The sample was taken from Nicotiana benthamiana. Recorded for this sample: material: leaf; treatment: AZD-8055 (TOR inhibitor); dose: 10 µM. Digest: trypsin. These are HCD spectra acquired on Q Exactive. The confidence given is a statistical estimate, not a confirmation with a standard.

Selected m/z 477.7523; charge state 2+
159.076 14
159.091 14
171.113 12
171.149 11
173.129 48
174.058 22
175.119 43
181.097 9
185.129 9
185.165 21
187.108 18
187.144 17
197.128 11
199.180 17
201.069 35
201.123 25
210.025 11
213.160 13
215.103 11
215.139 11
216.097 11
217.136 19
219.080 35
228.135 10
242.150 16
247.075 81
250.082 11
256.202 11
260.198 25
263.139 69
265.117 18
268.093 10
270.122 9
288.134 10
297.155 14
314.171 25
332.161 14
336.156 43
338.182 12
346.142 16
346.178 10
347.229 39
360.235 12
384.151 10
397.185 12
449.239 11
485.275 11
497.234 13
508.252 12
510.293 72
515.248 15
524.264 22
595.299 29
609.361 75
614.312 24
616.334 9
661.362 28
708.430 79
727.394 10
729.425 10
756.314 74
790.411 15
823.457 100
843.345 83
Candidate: MDVVYSLK
Probability: 99%
PTMs: none
Formula: C43H71N9O13S
Explained intensity: 35%
From protein: Histone H4 (LOC104241110, A0A1U7XTQ5)
Residues: 85-92
Measured neutral mass: 953.490 Da
Specificity: one end was not made by the enzyme
Order not fixed by the main ion series: L7-K8
Explained peaks: a2 (219.080); b2 (247.075); y2 (260.198); int DVV (314.171); b3 (346.142); y3 (347.229); int VVYS (449.239); y4 (510.293); y5 (609.361); y6 (708.430); y7 (823.457)